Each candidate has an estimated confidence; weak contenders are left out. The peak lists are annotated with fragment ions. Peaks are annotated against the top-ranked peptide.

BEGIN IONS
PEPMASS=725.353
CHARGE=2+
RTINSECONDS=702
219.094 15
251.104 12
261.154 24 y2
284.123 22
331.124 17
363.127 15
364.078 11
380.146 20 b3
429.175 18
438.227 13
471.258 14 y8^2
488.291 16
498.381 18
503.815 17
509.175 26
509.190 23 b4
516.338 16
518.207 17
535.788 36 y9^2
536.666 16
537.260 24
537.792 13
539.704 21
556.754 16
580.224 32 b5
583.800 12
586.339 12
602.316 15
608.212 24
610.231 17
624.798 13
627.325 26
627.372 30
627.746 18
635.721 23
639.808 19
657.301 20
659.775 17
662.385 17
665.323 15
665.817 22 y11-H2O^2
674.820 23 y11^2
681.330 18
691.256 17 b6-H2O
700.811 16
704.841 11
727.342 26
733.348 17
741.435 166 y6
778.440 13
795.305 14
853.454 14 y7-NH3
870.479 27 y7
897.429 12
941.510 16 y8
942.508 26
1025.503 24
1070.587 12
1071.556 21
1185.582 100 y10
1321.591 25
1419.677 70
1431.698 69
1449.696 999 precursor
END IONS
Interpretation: TYDEAEPQRVNK (99%)
Molecular formula: C61H96N18O23 | Bond coverage: 7 of 11 | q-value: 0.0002 | Source protein: Dual-specificity RNA pseudouridine synthase RluF (CCNA_00898, A0A0H3C4W2) | Protein positions: 6-17 | Organism: Caulobacter vibrioides | Order not fixed by the main ion series: P7-V10, N11-K12

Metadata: The sample was sourced from Caulobacter vibrioides NA1000. Conditions of this sample: strain: NA1000; medium: PYE. Digested with trypsin. The instrument in this experiment was timsTOF Pro.